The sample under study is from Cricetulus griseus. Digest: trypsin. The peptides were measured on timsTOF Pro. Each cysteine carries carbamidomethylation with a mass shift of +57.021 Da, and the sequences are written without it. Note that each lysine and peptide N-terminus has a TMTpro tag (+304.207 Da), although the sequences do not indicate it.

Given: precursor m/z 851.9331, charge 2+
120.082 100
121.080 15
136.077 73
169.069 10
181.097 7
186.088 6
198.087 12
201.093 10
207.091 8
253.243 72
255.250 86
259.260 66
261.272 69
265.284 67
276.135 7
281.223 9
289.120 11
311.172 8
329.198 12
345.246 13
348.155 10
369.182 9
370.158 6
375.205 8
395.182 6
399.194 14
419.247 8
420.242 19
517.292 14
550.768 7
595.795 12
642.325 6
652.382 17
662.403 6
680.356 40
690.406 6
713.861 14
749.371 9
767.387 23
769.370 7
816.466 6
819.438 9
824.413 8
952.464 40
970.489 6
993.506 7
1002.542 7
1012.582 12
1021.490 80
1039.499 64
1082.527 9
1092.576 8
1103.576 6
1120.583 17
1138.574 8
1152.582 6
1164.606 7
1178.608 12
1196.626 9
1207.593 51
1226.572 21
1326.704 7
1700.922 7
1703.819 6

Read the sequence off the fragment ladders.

Neutral mass 1701.852 Da (precursor m/z 851.9331, 2+).

b ions, from the N-terminus, starting at a proton (1.007):
b1 420.242: +419.235 = D with the terminal +304.21
b2 517.292: +97.050 = P
b3 680.356: +163.064 = Y
b4 767.387: +87.031 = S
b5 824.413: +57.026 = G
b6 952.464: +128.051 = Q
b7 1039.499: +87.035 = S
b8 1138.574: +99.075 = V
Subtract the last b ion from the whole peptide (MH+, less water): 546.27 = a stretch of undetermined residues

That gives DPYSGQSV(546.27 Da); these steps do not settle the rest.

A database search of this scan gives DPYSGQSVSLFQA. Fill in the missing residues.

546.27 Da is SLFQA, whose residues add up to 546.280.
The whole peptide comes to 1701.853 Da, against 1701.852 measured.

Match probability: 99%
Fragment assignments:
120.08 Imm-F
136.08 Imm-Y
186.09 internal GQ
276.14 internal FQ
348.16 y3-NH3
420.24 b1
517.29 b2
680.36 b3
749.37 b4-H2O
767.39 b4
824.41 b5
952.46 b6
1021.49 b7-H2O
1039.50 b7
1138.57 b8
1207.59 b9-H2O